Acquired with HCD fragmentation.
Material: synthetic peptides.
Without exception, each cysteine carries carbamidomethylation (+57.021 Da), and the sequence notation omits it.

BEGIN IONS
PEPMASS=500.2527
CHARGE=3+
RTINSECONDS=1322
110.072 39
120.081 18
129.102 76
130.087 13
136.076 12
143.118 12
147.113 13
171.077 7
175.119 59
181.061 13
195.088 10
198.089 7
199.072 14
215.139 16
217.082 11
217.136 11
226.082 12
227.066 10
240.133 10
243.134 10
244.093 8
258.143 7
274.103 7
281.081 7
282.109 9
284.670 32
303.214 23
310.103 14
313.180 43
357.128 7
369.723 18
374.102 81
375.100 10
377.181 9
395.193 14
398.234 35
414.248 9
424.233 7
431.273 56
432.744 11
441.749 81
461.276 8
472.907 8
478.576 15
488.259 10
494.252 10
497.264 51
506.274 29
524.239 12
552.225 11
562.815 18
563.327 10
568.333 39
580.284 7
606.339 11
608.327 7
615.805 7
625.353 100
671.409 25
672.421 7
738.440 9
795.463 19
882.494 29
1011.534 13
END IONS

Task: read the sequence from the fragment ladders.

The neutral mass calculated from the precursor m/z 500.2527 and charge 3+ is 1497.736 Da.

The y series is read from the C-terminus and starts from water plus a proton (19.018):
y1 175.119: +156.101 = R
y2 303.214: +128.095 = K
y3 431.273: +128.059 = Q
y4 568.333: +137.060 = H
y5 625.353: +57.020 = G
y6 738.440: +113.087 = L/I
y7 795.463: +57.023 = G
y8 882.494: +87.031 = S
y9 1011.534: +129.040 = E
The whole peptide (MH+) lies 487.21 above the last y ion, matching an unread stretch

The steps fix [487.21]ESGLGHQKR, where a mass stands for residues that they leave open. Each L may be isoleucine.

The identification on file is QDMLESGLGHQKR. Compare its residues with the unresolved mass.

487.21: QDML, 487.210 by calculation
The whole peptide comes to 1497.736 Da, against 1497.736 measured.

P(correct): 99%
What each peak is:
ion	m/z
y5	625.353
y8^2	441.749
y1	175.119
y3	431.273
y9-H2O^2	497.264
y5^2	313.180
imm H	110.072
y4	568.333
y7^2	398.234
y4^2	284.670
y8	882.494
y9^2	506.274
y2	303.214
y7	795.463
y10^2	562.815
y6^2	369.723
int(LE-CO)	215.139
int(ES-H2O)	199.072
y9	1011.534
b2-H2O	226.082
int(ES)	217.082
y8-H2O^2	432.744
parent-H2O^3	494.252
int(LE)	243.134
int(GH)	195.088
b2-NH3	227.066
int(SGL-H2O)	240.133
y6	738.440
y3-NH3	414.248
b2	244.093
y5-NH3	608.327
int(ESG)	274.103
int(SGL)	258.143